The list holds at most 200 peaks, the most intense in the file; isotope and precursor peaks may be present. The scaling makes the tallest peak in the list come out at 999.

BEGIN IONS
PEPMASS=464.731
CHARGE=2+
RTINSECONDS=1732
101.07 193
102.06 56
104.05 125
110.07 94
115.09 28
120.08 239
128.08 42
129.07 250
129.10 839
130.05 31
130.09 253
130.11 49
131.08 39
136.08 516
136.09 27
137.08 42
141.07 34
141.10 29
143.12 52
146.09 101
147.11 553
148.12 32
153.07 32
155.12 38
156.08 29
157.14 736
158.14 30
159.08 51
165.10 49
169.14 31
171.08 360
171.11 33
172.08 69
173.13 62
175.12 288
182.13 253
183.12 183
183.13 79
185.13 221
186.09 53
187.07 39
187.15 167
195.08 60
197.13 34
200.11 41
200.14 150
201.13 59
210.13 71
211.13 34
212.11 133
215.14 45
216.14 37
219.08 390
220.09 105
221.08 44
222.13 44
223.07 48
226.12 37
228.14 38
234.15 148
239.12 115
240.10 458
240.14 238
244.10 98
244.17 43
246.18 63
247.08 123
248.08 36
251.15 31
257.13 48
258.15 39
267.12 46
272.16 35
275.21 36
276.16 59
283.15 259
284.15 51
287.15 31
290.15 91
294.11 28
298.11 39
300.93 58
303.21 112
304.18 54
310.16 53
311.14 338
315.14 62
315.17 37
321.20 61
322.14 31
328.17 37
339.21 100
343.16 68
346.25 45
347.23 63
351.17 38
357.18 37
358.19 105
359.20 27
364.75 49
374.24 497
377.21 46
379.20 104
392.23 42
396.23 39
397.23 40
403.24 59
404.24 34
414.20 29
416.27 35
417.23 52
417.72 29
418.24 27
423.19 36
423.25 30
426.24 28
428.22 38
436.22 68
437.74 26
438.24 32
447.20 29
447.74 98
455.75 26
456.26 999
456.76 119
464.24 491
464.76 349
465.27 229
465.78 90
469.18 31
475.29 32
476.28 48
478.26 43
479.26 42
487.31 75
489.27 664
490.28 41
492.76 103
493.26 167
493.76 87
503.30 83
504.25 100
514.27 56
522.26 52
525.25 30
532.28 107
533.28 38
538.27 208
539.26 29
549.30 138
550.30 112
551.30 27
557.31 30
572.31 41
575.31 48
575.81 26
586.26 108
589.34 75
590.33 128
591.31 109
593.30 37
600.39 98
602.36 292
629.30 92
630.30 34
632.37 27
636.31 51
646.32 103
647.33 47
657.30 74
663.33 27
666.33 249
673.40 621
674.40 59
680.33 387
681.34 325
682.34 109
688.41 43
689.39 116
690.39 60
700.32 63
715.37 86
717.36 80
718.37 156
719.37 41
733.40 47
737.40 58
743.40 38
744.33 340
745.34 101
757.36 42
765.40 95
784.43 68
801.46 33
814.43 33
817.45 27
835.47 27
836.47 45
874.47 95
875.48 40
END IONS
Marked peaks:
102.06 → immonium E
104.05 → immonium M
129.10 → y(1)-H2O
130.09 → y(1)-NH3
130.11 → y(1)-H2O M+1
136.08 → immonium Y
137.08 → immonium Y M+1
147.11 → y(1)
148.12 → y(1) M+1
157.14 → a(2)
158.14 → a(2) M+1
185.13 → b(2)
244.17 → a(3)
258.15 → y(2)-H2O
272.16 → b(3)
276.16 → y(2)
359.20 → y(3)-CH4SO
423.19 → y(3)
522.26 → y(4)-CH4SO
586.26 → y(4)
593.30 → y(5)-CH4SO
657.30 → y(5)
680.33 → y(6)-CH4SO
681.34 → y(6)-CH4SO M+1
682.34 → y(6)-CH4SO M+2
744.33 → y(6)
745.34 → y(6) M+1
Hits:
1. ALSAYM(ox)EK: very strong, 99%
Modifications: oxidation on M6
Elemental formula: C40H65N9O14S
Calculated monoisotopic mass: 927.4372 Da
Explained intensity: 23%
Order not fixed by the main ion series: A1-L2

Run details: Digestion: trypsin. Acquisition: HCD on Q Exactive HF-X.